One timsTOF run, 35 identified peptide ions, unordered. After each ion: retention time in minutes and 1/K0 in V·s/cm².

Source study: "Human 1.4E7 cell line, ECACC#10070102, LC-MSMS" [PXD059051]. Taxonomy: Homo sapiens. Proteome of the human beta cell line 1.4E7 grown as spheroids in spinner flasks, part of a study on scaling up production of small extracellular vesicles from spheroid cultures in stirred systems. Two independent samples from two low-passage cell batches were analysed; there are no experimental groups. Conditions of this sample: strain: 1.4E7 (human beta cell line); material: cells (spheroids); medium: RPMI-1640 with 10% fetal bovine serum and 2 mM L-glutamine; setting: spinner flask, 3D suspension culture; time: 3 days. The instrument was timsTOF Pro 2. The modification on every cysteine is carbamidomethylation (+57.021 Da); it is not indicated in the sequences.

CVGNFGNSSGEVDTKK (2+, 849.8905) RT 10.7 min; 1/K0 = 1.051
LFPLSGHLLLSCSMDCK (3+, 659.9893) RT 36.8 min; 1/K0 = 0.922
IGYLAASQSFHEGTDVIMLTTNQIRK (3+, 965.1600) RT 36.1 min; 1/K0 = 1.173
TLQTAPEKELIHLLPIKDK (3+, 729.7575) RT 33.4 min; 1/K0 = 0.976
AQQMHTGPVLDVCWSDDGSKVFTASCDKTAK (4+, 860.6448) RT 29.9 min; 1/K0 = 1.053
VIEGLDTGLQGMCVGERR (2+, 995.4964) RT 29.0 min; 1/K0 = 1.226
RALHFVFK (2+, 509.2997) RT 18.6 min; 1/K0 = 0.806
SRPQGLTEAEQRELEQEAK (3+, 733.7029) RT 18.6 min; 1/K0 = 0.949
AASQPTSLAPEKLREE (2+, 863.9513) RT 16.9 min; 1/K0 = 1.084
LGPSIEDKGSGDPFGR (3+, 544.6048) RT 21.9 min; 1/K0 = 0.785
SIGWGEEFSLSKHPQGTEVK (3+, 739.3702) RT 27.0 min; 1/K0 = 0.941
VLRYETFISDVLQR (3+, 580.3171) RT 38.7 min; 1/K0 = 0.809
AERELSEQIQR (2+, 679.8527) RT 10.4 min; 1/K0 = 0.940
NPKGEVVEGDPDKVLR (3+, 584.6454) RT 14.2 min; 1/K0 = 0.884
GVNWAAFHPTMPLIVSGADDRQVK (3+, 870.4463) RT 36.4 min; 1/K0 = 1.088
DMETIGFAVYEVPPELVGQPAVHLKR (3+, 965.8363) RT 39.5 min; 1/K0 = 1.107
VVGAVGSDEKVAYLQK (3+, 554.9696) RT 18.6 min; 1/K0 = 0.831
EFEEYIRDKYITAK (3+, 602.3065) RT 25.4 min; 1/K0 = 0.830
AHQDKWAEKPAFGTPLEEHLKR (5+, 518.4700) RT 19.3 min; 1/K0 = 0.848
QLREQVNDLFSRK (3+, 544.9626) RT 21.6 min; 1/K0 = 0.814
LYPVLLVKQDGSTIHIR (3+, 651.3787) RT 32.1 min; 1/K0 = 0.925
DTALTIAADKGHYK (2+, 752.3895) RT 15.4 min; 1/K0 = 1.037
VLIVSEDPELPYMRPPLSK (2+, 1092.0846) RT 35.4 min; 1/K0 = 1.235
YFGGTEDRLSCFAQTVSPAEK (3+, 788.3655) RT 30.7 min; 1/K0 = 0.928
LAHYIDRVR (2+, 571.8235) RT 10.2 min; 1/K0 = 0.899
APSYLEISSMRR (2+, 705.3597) RT 23.5 min; 1/K0 = 0.996
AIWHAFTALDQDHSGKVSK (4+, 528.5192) RT 24.7 min; 1/K0 = 0.800
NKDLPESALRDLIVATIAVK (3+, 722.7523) RT 42.2 min; 1/K0 = 0.972
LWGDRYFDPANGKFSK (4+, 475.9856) RT 28.2 min; 1/K0 = 0.801
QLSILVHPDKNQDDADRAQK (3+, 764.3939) RT 15.7 min; 1/K0 = 0.921
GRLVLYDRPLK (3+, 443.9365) RT 18.0 min; 1/K0 = 0.759
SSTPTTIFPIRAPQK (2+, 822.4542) RT 27.3 min; 1/K0 = 1.061
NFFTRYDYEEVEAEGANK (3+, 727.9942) RT 29.1 min; 1/K0 = 0.952
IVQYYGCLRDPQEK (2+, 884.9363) RT 19.7 min; 1/K0 = 1.105
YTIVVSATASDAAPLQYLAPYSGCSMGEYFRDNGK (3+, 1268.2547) RT 40.9 min; 1/K0 = 1.217